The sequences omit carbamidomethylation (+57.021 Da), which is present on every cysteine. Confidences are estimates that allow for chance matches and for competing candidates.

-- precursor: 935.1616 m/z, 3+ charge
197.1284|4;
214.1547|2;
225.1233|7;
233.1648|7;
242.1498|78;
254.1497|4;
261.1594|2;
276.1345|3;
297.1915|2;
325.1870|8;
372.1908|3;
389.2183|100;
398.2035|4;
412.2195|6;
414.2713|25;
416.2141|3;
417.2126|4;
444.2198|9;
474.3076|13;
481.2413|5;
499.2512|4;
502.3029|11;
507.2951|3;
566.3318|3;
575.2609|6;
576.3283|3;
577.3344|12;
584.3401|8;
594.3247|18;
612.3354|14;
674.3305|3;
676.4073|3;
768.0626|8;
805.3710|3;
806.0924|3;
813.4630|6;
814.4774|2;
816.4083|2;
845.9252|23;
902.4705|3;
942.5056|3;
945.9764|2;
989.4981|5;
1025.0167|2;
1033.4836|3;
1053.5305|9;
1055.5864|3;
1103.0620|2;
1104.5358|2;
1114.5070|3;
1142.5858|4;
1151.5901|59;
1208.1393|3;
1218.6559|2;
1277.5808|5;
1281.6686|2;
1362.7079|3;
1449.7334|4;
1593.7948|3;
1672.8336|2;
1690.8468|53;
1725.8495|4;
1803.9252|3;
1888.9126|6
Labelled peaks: 197.1284: internal PV; 214.1547: a2; 225.1233: b2-NH3; 233.1648: internal FI-CO; 242.1498: b2; 254.1497: internal PVG; 261.1594: internal FI; 276.1345: internal QF; 325.1870: internal PVGA; 372.1908: b3-NH3; 389.2183: b3; 412.2195: internal PVGAS; 414.2713: y4; 417.2126: internal VYPG; 474.3076: a4; 499.2512: internal PVGASS; 502.3029: b4; 577.3344: y5; 676.4073: y6; 813.4630: y7; 845.9252: y16^2; 902.4705: y17^2; 942.5056: y8; 945.9764: y18^2; 989.4981: y19^2; 1025.0167: y20^2; 1053.5305: y21^2; 1055.5864: y9; 1103.0620: y22^2; 1142.5858: y23-H2O^2; 1151.5901: y23^2; 1208.1393: y24^2; 1218.6559: y10; 1281.6686: y25^2; 1362.7079: y12; 1449.7334: y13; 1593.7948: y15; 1672.8336: y16-H2O; 1690.8468: y16; 1803.9252: y17
Likeliest peptide: LQFIPVGASSLPGSSGSYLEHVYPGIK [0.99]
Modifications: none | Chemical formula: C130H199N31O38 | Precursor mass error: +1.3 ppm | Explained intensity: 80% | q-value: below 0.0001

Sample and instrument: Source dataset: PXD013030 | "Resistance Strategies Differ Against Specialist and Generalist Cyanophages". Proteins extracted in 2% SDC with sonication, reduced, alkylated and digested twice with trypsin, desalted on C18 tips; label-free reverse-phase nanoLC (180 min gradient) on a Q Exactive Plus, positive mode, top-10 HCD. The proteins had been digested by trypsin. Spectra were acquired by HCD fragmentation.